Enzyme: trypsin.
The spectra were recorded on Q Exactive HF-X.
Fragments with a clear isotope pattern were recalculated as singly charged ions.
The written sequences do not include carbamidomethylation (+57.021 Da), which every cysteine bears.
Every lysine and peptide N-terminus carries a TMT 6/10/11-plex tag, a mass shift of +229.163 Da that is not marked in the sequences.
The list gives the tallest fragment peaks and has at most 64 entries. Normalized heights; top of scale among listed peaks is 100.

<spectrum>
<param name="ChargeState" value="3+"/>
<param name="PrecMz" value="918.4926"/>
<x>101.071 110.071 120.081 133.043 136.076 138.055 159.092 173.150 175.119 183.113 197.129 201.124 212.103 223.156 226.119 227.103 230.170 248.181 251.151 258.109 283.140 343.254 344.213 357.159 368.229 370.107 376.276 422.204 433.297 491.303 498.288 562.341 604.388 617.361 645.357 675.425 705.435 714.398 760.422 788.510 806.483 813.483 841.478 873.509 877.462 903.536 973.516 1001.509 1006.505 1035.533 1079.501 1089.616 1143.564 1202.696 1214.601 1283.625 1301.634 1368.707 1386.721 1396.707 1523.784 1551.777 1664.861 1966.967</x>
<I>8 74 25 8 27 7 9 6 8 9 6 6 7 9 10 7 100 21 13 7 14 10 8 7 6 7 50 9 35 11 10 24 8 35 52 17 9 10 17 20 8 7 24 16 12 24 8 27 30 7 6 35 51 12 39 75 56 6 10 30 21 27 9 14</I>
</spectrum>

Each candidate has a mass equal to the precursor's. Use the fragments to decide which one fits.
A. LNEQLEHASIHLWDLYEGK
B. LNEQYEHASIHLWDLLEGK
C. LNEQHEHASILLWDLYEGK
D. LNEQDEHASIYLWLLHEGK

Chosen: B (LNEQYEHASIHLWDLLEGK). Matched ions (b and y): 5 for A, 17 for B, 5 for C and 5 for D.

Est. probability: 99%
Peak assignments:
mz,ion
101.071,immonium Q
110.071,immonium H
136.076,immonium Y
159.092,immonium W
183.113,int SI-H2O
201.124,int SI
223.156,int IH-CO
230.170,intact tag
251.151,int IH
258.109,int EQ
343.254,b1
376.276,y1
433.297,y2
562.341,y3
675.425,y4
714.398,b4
788.510,y5
877.462,b5
903.536,y6
1006.505,b6
1089.616,y7
1143.564,b7
1202.696,y8
1214.601,b8
1283.625,b9-H2O
1301.634,b9
1396.707,b10-H2O
1523.784,a11
1551.777,b11
1664.861,b12